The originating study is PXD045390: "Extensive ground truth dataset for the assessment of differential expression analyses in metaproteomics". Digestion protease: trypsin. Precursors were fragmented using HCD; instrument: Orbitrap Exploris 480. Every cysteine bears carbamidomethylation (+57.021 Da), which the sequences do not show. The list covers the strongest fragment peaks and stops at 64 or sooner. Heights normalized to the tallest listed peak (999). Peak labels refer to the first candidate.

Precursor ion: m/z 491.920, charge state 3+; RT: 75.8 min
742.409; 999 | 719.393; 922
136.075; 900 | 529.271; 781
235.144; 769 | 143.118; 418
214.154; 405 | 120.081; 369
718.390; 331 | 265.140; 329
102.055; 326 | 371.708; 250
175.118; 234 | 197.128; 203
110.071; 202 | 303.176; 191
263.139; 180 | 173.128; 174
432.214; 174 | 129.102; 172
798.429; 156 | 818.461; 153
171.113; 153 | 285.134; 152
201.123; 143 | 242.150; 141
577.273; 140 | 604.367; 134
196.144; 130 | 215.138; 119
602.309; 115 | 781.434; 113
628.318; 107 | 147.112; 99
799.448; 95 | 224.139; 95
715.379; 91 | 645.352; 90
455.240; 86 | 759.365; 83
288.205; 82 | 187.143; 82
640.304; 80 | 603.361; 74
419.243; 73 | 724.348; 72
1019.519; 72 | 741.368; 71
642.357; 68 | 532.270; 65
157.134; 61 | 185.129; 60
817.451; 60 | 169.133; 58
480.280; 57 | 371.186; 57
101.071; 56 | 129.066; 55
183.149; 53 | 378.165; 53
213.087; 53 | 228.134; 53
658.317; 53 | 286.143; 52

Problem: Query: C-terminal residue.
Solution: Arginine [R].

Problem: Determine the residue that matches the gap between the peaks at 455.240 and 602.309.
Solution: Subtraction gives 147.069, which matches the residue mass of phenylalanine (F) (147.068).

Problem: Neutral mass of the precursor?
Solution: The expression (m/z − 1.00728) × 3 evaluates to 1472.738 Da.

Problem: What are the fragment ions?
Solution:
175.118	y1 +R
303.176	y2 +Q
432.214	y3 +E
529.271	y4 +P
265.140	y4++
658.317	y5 +E
759.365	y6 +T
1019.519	y8 +FL
171.113	b2 +AV
455.240	b4 +FH
602.309	b5 +F
640.304	y5-H2O
371.186	y6-H2O++
798.429	b7-H2O
143.118	a2
101.071	Imm-Q
102.055	Imm-E
110.071	Imm-H
120.081	Imm-F

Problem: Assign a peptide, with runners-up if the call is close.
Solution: AVFHFLTEPEQR (99%)
Further peaks fit a co-eluting peptide: YVDAIMIR, 2+, precursor 490.76. Ions: b2 263.139, y2 288.205, b3 378.165, y3 419.243, y5 603.361, y6 718.390